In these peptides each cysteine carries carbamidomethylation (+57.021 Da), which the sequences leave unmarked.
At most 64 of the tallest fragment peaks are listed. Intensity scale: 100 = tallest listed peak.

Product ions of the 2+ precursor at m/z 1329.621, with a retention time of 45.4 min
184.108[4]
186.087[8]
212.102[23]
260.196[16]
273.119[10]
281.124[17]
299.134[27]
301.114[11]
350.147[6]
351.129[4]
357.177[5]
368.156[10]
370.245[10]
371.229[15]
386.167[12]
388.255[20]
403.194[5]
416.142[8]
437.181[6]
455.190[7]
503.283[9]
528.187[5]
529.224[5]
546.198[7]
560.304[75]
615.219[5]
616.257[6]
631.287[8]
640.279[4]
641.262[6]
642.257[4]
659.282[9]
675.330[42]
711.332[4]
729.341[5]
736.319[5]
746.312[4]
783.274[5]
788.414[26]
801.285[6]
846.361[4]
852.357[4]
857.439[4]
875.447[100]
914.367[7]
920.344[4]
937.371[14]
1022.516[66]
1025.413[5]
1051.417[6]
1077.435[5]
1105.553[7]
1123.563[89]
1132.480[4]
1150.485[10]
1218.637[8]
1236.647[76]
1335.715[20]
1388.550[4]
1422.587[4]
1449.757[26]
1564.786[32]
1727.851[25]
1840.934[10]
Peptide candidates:
1) ANSPNSSCLYDNVLTFSLDGDQLK (near certain, 99%)
Calculated mass: 2657.2279 Da; Protein's organism: Flavobacterium johnsoniae; Precursor neutral mass: 2657.227 Da
Matched peaks: 875.447 is y8 | 1123.563 is y10 | 1236.647 is y11 | 560.304 is y5 | 1022.516 is y9 | 675.330 is y6 | 1564.786 is y14 | 299.134 is internal NSP | 1449.757 is y13 | 788.414 is y7 | 1727.851 is y15 | 212.102 is internal PN | 1335.715 is y12 | 388.255 is y3 | 281.124 is internal NSP-H2O | 260.196 is y2 | 371.229 is y3-NH3 | 386.167 is internal SPNS | 301.114 is internal GDQ | 1840.934 is y16 | 273.119 is b3 | 370.245 is y3-H2O | 503.283 is y4 | 659.282 is internal PNSSCL | 416.142 is internal DGDQ | 1218.637 is y11-H2O | 186.087 is b2 | 914.367 is b9-NH3 | 1105.553 is y10-H2O | 546.198 is internal PNSSC | 801.285 is b8-NH3 | 357.177 is internal DQL | 1077.435 is b10-NH3 | 1422.587 is b13 | 184.108 is internal PN-CO | 857.439 is y8-H2O

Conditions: The sample analysed here came from Flavobacterium johnsoniae UW101. Sample details: strain: UW101; extract: SDS-PAGE gel bands, trypsin digest. Peptides were produced with trypsin as the protease. Data were collected on Orbitrap Fusion Lumos.